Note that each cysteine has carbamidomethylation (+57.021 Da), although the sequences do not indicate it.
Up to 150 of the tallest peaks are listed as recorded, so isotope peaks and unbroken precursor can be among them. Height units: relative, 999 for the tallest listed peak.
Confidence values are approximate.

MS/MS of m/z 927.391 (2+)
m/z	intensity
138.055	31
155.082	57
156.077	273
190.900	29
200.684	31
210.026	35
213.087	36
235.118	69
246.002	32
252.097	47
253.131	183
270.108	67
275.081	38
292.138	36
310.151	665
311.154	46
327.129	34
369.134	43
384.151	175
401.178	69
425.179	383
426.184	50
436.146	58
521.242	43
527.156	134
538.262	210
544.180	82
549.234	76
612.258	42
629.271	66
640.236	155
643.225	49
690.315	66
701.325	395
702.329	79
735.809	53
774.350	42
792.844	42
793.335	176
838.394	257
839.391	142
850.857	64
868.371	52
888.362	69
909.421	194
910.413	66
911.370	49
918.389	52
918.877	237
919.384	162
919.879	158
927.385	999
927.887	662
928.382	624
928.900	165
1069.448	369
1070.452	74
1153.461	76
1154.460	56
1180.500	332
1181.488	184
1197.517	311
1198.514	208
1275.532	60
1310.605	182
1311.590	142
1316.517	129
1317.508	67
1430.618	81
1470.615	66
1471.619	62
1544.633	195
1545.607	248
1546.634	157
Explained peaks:
156.077: y1
253.131: y2
310.151: y3
425.179: y4
538.262: y5
701.325: y6
838.394: y7
909.421: y8
1069.448: y9
1197.517: y10
1310.605: y11
1470.615: y12
735.809: y12 2+
792.844: y13 2+
155.082: b2
270.108: b3
384.151: b4
544.180: b5
1153.461: b10
1316.517: b11
1544.633: b13
235.118: y2-H2O
292.138: y3-H2O
1180.500: y10-NH3
252.097: b3-H2O
527.156: b5-NH3
640.236: b6-NH3
918.389: precursor-H2O 2+
918.877: precursor-NH3 2+
927.385: precursor 2+
213.087: internal PD
275.081: internal NC
327.129: internal PDN
369.134: internal CAH
311.154: y3 M+1
426.184: y4 M+1
702.329: y6 M+1
839.391: y7 M+1
919.384: precursor-NH3 2+ M+1
919.879: precursor-NH3 2+ M+2
927.887: precursor 2+ M+1
928.382: precursor 2+ M+2
1070.452: y9 M+1
1154.460: b10 M+1
1198.514: y10 M+1
1471.619: y12 M+1
Top hit: GPDNCIQCAHYIDGPH [99%]
Modifications: only the fixed ones
Elemental formula: C77H112N24O26S2
Share of listed intensity explained: 80%
From protein: Epidermal growth factor receptor (EGFR, P00533)
Position in protein: 575-590
Taxon: Homo sapiens
Residues whose order the peaks leave open: G1-P2

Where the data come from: The sample was sourced from Homo sapiens. Conditions of this sample: material: cells; treatment: EGF; extract: EGFR immunoprecipitate; method: AP-MS, Q Exactive. Fragmentation used: HCD.